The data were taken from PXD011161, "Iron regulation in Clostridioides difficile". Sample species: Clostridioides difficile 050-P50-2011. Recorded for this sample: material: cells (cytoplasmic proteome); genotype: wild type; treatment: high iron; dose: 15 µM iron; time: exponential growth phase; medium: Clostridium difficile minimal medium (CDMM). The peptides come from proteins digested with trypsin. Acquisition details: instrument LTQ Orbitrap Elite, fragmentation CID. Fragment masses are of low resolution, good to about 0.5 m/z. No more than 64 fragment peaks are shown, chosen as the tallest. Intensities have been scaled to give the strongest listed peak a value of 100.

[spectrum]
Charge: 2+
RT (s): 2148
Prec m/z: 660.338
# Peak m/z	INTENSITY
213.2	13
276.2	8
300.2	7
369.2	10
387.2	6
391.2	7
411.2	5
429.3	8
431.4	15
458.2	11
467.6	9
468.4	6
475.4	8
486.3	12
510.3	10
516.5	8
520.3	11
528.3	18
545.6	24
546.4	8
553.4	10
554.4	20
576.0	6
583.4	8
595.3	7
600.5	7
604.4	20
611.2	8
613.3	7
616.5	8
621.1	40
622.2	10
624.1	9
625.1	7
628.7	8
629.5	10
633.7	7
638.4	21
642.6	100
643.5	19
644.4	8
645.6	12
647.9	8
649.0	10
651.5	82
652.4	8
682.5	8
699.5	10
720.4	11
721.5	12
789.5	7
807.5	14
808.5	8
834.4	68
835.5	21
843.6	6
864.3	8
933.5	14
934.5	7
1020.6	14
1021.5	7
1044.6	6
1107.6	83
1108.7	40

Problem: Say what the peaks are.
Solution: 276.2 (y2 +EK) | 391.2 (y3 +D) | 520.3 (y4 +E) | 621.1 (y5 +T) | 720.4 (y6 +V) | 834.4 (y7 +N) | 933.5 (y8 +V) | 1020.6 (y9 +S) | 1107.6 (y10 +S) | 554.4 (y10++) | 213.2 (b2 +VL) | 300.2 (b3 +S) | 387.2 (b4 +S) | 486.3 (b5 +V) | 699.5 (b7 +NV) | 1044.6 (b10 +TED) | 369.2 (b4-H2O) | 583.4 (b6-NH3) | 682.5 (b7-NH3) | 458.2 (y8-H2O++ or a5) | 651.5 (prec-H2O++) | 622.2 (y5 M+1) | 835.5 (y7 M+1) | 934.5 (y8 M+1) | 1021.5 (y9 M+1) | 1108.7 (y10 M+1)

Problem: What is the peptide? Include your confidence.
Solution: VLSSVNVTEDEK
P(correct): 99%

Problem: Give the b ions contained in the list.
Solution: b2, b3, b4, b5, b7 and b10.

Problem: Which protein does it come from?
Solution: Peptidylprolyl isomerase (KRQ00_000484, A0A9P3YMC0), residues 88 to 99; the same sequence is also encoded elsewhere (other genes: 1).

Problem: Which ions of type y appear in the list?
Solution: y2, y3, y4, y5, y6, y7, y8, y9 and y10.

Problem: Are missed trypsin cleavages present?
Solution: None.